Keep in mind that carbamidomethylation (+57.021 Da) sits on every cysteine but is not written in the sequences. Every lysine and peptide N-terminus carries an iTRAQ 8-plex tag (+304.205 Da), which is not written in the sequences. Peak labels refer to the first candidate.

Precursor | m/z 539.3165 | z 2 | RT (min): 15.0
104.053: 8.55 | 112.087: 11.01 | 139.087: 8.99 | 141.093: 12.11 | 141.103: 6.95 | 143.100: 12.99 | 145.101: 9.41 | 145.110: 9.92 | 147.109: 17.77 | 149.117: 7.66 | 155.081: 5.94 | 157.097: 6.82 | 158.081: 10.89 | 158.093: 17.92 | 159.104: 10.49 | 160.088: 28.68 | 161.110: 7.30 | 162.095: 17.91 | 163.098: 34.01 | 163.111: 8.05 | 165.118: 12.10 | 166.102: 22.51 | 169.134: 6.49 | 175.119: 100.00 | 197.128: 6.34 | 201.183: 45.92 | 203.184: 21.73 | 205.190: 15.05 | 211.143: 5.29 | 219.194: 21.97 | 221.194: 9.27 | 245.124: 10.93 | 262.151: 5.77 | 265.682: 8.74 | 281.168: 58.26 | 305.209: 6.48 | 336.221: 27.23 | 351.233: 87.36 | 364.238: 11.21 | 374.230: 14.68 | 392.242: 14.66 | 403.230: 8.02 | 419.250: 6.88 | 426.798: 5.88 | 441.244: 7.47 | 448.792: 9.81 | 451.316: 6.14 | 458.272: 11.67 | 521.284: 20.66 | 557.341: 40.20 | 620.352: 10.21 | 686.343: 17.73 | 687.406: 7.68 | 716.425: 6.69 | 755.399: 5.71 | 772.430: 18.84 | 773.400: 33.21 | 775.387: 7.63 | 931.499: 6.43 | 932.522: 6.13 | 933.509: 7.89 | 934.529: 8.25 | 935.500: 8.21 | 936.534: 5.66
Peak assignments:
175.12 y1+ +R
262.15 y2+ +S
458.27 y4+ +PV
557.34 y5+ +V
521.28 b2+ +TD
620.35 b3+ +V
158.09 y1-NH3+
245.12 y2-NH3+
441.24 y4-NH3+
112.09 imm. R-NH3
Putative peptide: TDVPVSR
Conf.: 90%
Mods: only the fixed ones
Backbone bonds with an ion: 4 of 6
Source protein: Elongation factor 4 (lepA, B0JQT7)
Location: 2-8
Residues whose order the peaks leave open: T1-D2, P4-V5

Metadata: The specimen is from Microcystis aeruginosa. Conditions of this sample: strain: FACHB-905; material: cells; medium: BG-11 with varied phosphorus; time: 7 days; mixed conditions: phosphorus 5.4 mg/L (2 replicates), 0.054 mg/L (3 replicates), 0 mg/L (3 replicates); fraction: SCX fraction 6. The proteins were cleaved with trypsin. Which instrument and fragmentation? Q Exactive HF and HCD.